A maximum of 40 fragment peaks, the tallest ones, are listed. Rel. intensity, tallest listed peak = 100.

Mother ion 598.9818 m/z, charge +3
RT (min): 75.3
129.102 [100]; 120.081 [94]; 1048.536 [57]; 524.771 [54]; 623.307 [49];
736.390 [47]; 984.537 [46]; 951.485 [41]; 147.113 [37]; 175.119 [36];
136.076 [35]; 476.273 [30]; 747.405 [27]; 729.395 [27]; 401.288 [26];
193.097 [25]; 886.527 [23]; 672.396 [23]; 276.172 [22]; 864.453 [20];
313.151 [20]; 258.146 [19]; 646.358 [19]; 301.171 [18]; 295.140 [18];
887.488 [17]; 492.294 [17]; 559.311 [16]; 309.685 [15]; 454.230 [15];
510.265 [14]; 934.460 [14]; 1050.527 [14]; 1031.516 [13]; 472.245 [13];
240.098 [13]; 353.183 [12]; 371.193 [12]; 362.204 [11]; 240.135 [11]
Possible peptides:
#1 FKEQLTPSQIM(ox)SLEK: 0.99
Calculated mass: 1793.9233 Da; Precursor error: +0.1 ppm; Bond coverage: 9 of 14; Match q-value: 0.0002; Source protein: Transcription factor A, mitochondrial (TFAM, Q00059); Position in protein: 117-131; Protein's organism: Homo sapiens; Neutral mass: 1793.924 Da; Order not shown by the fragments: F1-K2, E3-L5, S12-E14
Fragment ions: y1-H2O+ at 129.102 | Imm-F at 120.081 | y9+ at 1048.536 | y9++ at 524.771 | y5+ at 623.307 | y6+ at 736.390 | y9-CH4SO+ at 984.537 | y8+ at 951.485 | y1+ at 147.113 | y4+ at 476.273 | b6+ at 747.405 | b6-H2O+ at 729.395 | y6-CH4SO+ at 672.396 | b2+ at 276.172 | y7+ at 864.453 | internal PSQ at 313.151 | y2-H2O+ at 258.146 | b5+ at 646.358 | internal PSQ-H2O at 295.140 | y8-CH4SO+ at 887.488 | y5-CH4SO+ at 559.311 | y8-NH3+ at 934.460 | y9-NH3+ at 1031.516 | internal EQL-H2O at 353.183 | internal EQL at 371.193

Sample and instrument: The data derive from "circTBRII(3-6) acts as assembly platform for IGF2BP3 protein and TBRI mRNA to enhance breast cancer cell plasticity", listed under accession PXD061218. The sample was sourced from Homo sapiens. Conditions of this sample: strain: MDA-MB-231; material: cell lysate; extract: RNA pull-down with biotinylated antisense probe, on-bead tryptic digest. enzyme=trypsin. These are HCD spectra acquired on Orbitrap Exploris 480.